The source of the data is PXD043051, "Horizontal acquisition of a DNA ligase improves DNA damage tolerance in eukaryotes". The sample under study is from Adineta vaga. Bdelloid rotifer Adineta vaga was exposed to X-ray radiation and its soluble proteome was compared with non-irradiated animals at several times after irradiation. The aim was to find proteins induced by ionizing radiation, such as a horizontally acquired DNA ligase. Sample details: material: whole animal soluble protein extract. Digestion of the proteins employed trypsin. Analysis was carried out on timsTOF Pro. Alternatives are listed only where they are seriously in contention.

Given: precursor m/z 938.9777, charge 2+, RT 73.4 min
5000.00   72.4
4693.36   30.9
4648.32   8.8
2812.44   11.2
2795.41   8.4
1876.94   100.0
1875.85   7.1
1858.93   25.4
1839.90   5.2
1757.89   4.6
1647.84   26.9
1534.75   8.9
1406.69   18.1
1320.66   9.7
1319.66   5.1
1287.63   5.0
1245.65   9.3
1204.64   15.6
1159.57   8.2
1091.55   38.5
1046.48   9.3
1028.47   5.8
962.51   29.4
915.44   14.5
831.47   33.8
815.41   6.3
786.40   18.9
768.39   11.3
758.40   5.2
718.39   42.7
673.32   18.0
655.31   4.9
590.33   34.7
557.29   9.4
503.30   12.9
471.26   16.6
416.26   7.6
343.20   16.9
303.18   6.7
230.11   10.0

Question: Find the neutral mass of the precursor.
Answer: From (m/z − 1.00728) × 2 we get 1875.941 Da.

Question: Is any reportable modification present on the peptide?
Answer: No, none to report.

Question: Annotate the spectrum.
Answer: 303.18 y2 +QR, 416.26 y3 +I, 503.30 y4 +S, 590.33 y5 +S, 718.39 y6 +Q, 831.47 y7 +L, 962.51 y8 +M, 1091.55 y9 +E, 1204.64 y10 +I, 1319.66 y11 +D, 1406.69 y12 +S, 1534.75 y13 +Q, 1647.84 y14 +L, 230.11 b2 +TQ, 343.20 b3 +L, 471.26 b4 +Q, 673.32 b6 +SD, 786.40 b7 +I, 915.44 b8 +E, 1046.48 b9 +M, 1159.57 b10 +L, 1287.63 b11 +Q, 815.41 y14-H2O++, 1757.89 y15-H2O, 655.31 b6-H2O, 768.39 b7-H2O, 1028.47 b9-H2O, 758.40 a7, 1876.94 precursor

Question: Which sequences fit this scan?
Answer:
* TQLQSDIEMLQSSIQR, almost certain

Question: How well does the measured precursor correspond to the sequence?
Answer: The error is +2.6 ppm relative to the theoretical m/z of 938.9753.

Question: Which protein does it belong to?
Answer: Prefoldin subunit 5 (EDS130_LOCUS1665, A0A813NQJ8, Adineta ricciae), residues 27 to 42; the same sequence is also encoded elsewhere (other genes: 4).

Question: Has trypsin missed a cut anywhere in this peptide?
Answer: Zero missed sites.

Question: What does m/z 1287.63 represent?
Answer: The identity of the m/z 1287.63 peak is b11: the first 11 residues (TQLQSDIEMLQ), charge 1+.